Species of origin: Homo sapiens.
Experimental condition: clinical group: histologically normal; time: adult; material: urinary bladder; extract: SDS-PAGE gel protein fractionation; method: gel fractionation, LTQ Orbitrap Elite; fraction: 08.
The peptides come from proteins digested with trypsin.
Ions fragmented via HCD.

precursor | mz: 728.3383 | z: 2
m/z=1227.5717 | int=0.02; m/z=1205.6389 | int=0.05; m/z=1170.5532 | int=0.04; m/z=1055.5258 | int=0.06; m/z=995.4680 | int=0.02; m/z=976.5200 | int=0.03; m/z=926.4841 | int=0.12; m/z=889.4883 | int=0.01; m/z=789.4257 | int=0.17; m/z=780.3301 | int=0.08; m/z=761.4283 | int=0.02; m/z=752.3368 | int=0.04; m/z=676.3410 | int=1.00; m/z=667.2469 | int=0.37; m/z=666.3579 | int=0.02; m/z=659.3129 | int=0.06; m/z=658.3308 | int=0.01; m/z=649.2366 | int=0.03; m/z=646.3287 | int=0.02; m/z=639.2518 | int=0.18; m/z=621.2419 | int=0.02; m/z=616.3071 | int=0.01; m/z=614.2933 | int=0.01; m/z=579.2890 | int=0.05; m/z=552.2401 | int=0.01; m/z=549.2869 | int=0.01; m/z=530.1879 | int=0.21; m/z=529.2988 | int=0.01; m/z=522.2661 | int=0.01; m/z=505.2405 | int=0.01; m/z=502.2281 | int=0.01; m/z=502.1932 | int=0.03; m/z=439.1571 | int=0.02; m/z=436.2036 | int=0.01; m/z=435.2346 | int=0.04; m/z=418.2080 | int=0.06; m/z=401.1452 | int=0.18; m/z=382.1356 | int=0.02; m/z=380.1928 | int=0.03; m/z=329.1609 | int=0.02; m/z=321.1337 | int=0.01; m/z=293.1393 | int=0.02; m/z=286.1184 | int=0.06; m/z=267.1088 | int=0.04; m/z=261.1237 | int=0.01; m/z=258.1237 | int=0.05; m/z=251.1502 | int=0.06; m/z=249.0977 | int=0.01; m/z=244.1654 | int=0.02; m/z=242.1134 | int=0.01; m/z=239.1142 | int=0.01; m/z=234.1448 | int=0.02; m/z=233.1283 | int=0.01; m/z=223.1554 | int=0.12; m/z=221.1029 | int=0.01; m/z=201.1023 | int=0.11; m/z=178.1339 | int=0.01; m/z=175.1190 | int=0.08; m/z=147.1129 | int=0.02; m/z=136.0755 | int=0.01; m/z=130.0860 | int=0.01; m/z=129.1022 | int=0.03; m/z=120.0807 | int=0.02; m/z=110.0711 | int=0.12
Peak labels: immonium H = 110.0711, immonium Y = 136.0755, y1 = 175.1190, a1 = 201.1023, internal HI-CO = 223.1554, internal PY-CO = 233.1283, internal EH-CO = 239.1142, internal PGS = 242.1134, internal EH-H2O = 249.0977, internal HI = 251.1502, a2 = 258.1237, internal PY = 261.1237, internal EH = 267.1088, b2 = 286.1184, internal EHI = 380.1928, internal DEH = 382.1356, b3 = 401.1452, y3-NH3 = 418.2080, y3 = 435.2346, internal GDEH = 439.1571, a4 = 502.1932, internal PGSPY = 502.2281, y4-NH3 = 505.2405, y4 = 522.2661, b4 = 530.1879, y5 = 579.2890, y11^2 = 614.2933, a5 = 639.2518, b5-H2O = 649.2366, y6-H2O = 658.3308, y6-NH3 = 659.3129, b5 = 667.2469, y6 = 676.3410, a6 = 752.3368, b6 = 780.3301, y7 = 789.4257, y8 = 926.4841, y9 = 1055.5258, y10 = 1170.5532, y11 = 1227.5717
Best match: (ac)-WGDEHIPGSPYR - secure
Molecular formula: C66H90N18O20 | Order not shown by the fragments: P10-Y11